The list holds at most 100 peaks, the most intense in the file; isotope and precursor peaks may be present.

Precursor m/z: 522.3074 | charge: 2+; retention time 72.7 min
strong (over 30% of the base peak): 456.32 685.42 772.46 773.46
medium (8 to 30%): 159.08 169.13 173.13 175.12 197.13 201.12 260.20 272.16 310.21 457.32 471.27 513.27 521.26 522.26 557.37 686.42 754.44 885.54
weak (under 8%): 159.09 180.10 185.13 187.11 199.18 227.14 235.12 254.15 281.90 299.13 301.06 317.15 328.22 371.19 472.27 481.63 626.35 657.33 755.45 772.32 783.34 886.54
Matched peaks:
260.20,y2 +LK
456.32,y4 +PV
557.37,y5 +T
685.42,y7 +GA
772.46,y8 +S
885.54,y9 +I
159.08,b2 +SA
272.16,b3 +I
754.44,y8-18
254.15,b3-18
169.13,internal-PV-28
173.13,internal-IS-28
185.13,internal-AI
197.13,internal-PV
201.12,internal-IS
310.21,internal-PVL
317.15,internal-SGAT
457.32,y4 M+1
686.42,y7 M+1
755.45,y8-18 M+1
773.46,y8 M+1
886.54,y9 M+1
Proposed sequence: SAISGATPVLK
Match confidence: secure, 99%
Modified residues: none
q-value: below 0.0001
From protein: Methionine--tRNA ligase (metG, Q9HYC7)
Location: 175-185
Organism: Pseudomonas aeruginosa
Order not shown by the fragments: S1-A2, G5-A6, P8-V9, L10-K11

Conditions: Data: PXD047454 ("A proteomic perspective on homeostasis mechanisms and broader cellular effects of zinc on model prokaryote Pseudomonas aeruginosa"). Sample from Pseudomonas aeruginosa PAO1. Cell pellets lysed in HEPES/SDS, benzonase, DTT/iodoacetamide, magnetic bead (SP3-like) clean-up, trypsin digestion; C18 nanoLC 240-min gradient on Q Exactive, DDA top10 and DIA 24 m/z windows. Conditions of this sample: material: cells; medium: M9 minimal medium; time: 16 h (mid-log phase). The proteins underwent trypsin digestion. Measured on Q Exactive.